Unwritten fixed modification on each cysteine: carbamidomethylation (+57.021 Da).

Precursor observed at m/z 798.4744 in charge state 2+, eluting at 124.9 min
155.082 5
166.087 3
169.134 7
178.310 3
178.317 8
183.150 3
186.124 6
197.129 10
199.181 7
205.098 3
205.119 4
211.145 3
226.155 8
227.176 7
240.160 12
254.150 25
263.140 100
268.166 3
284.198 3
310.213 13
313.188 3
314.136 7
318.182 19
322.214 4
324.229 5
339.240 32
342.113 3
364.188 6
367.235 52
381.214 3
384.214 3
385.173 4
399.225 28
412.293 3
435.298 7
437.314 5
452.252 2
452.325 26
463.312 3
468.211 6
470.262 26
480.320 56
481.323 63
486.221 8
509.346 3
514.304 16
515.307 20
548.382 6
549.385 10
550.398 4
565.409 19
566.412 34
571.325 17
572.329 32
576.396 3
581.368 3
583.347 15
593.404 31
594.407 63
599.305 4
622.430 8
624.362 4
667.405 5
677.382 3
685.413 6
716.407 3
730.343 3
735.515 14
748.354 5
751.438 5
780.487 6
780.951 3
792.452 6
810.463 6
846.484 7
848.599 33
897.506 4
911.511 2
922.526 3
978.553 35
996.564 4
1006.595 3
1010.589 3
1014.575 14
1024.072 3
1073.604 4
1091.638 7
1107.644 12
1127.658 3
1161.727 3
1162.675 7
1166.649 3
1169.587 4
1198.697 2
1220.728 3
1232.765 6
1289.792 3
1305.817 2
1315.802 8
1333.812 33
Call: LLGKPIILPTDATPF
Match probability: 99%
Monoisotopic mass: 1594.9334 Da | Precursor error: +0.5 ppm | Bonds covered: 11 of 14 | Protein match: BPI fold-containing family B member 2 (BPIFB2, Q8N4F0) | Protein positions: 228-242 | Taxon: Homo sapiens | Observed mass: 1594.934 Da | Order taken from the database: P9-D11
Fragment ions: {"y1": 166.087, "a2": 199.181, "b2": 227.176, "y2": 263.140, "b3": 284.198, "internal PTD": 314.136, "internal PII": 324.229, "internal KPI": 339.240, "y3": 364.188, "internal PTDA": 385.173, "b4": 412.293, "internal PIIL": 437.314, "internal KPII": 452.325, "internal PTDAT": 486.221, "b5": 509.346, "b11++": 581.368, "b6": 622.430, "b13++": 667.405, "y7-H2O": 730.343, "b7": 735.515, "y7": 748.354, "b8": 848.599, "b11": 1161.727, "y11-H2O": 1166.649, "b12": 1232.765, "a13": 1305.817, "b13-H2O": 1315.802, "b13": 1333.812}

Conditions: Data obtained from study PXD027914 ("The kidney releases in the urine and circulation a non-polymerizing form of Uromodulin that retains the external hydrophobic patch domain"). The material is from Homo sapiens. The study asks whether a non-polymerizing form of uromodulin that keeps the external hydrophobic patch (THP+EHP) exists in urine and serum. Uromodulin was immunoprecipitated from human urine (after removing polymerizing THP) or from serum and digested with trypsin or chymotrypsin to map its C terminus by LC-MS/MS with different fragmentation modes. Experimental condition: method: Orbitrap Fusion Lumos, chymotrypsin digest, EThcD. Protease used: chymotrypsin. Fragmentation mode: HCD.